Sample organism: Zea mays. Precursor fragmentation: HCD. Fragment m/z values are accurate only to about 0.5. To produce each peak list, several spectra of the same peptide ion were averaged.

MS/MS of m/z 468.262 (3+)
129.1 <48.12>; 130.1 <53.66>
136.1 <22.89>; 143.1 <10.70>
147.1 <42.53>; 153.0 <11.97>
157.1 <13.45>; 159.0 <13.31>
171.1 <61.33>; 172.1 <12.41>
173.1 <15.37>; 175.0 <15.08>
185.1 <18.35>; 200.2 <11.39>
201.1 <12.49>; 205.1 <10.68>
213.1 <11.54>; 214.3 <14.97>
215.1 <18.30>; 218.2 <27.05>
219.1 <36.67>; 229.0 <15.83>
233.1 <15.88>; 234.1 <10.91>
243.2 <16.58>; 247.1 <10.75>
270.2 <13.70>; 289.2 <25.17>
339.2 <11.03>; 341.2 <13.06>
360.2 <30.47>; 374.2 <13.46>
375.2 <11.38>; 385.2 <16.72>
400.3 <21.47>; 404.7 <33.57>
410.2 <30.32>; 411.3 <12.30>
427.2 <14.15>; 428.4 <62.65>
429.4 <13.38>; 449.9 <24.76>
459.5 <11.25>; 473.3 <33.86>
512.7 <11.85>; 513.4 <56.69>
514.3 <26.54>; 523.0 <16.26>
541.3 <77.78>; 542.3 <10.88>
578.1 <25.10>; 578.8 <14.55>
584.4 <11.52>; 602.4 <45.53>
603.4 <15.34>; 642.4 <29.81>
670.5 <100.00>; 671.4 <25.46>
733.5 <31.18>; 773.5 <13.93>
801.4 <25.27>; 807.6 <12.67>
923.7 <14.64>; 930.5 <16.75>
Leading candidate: RLASLEMELAAAK (high)
Modifications: none | Formula: C60H107N17O19S | Share of listed intensity explained: 57% | Residues whose order the peaks leave open: R1-L2
Ion assignments: y1+ = 147.1, y2+ = 218.2, y3+ = 289.2, y4+ = 360.2, y5+ = 473.3, y6+ = 602.4, y7+ = 733.5, b2+ = 270.2, b3+ = 341.2, b3++ = 171.1, b4+ = 428.4, b5+ = 541.3, b6+ = 670.5, b7+ = 801.4, b8+ = 930.5, y1-NH3+ = 130.1, y2-H2O+ = 200.2, y2-NH3+ = 201.1, a4+ = 400.3, a1+ or y1-H2O+ = 129.1, b9-H2O++ or a5+ = 513.4, b4+ 13C = 429.4, b5+ 13C = 542.3, y6+ 13C = 603.4, b6+ 13C = 671.4